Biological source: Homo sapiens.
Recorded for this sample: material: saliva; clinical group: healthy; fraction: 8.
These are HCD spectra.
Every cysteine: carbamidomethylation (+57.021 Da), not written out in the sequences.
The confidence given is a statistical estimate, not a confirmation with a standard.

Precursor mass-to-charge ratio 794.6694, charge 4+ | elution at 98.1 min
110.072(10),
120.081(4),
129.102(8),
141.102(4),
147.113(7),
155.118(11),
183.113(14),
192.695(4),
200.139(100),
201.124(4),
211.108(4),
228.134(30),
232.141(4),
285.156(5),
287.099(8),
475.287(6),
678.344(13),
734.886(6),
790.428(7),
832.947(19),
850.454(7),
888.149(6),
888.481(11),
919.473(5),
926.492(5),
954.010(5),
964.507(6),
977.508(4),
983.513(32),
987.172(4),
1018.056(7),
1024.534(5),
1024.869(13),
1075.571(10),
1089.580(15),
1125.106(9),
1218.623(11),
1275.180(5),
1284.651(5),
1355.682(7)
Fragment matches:
y1: 147.113
y4: 475.287
y7: 790.428
y8: 919.473
y10: 1089.580
y11: 1218.623
y12: 1355.682
y12²⁺: 678.344
y13²⁺: 734.886
y15²⁺: 832.947
y17²⁺: 954.010
y18²⁺: 1018.056
y19²⁺: 1075.571
y20²⁺: 1125.106
y23²⁺: 1275.180
y23³⁺: 850.454
y24³⁺: 888.149
y25³⁺: 926.492
y26³⁺: 964.507
y27³⁺: 983.513
b2: 228.134
b3: 285.156
y1-H2O: 129.102
b2-NH3: 211.108
a2: 200.139
int LS-H2O: 183.113
int LS: 201.124
int GND: 287.099
imm(H): 110.072
y24³⁺+i: 888.481
Assignment: NLGNDLSNVVDKLEPVLHEGLETVDNTLK - near certain
Modified residues: none; Chemical formula: C137H227N37O49; Monoisotopic mass: 3174.6408 Da; Mass error: +2.4 ppm; Backbone bonds with an ion: 18 of 28; From protein: BPI fold-containing family A member 2 (BPIFA2, Q96DR5); Taxon: Homo sapiens; Precursor neutral mass: 3174.648 Da; Order taken from the database: N1-L2, S7-V9, L13-E14, P15-V16, G20-L21, T23-D25, N26-L28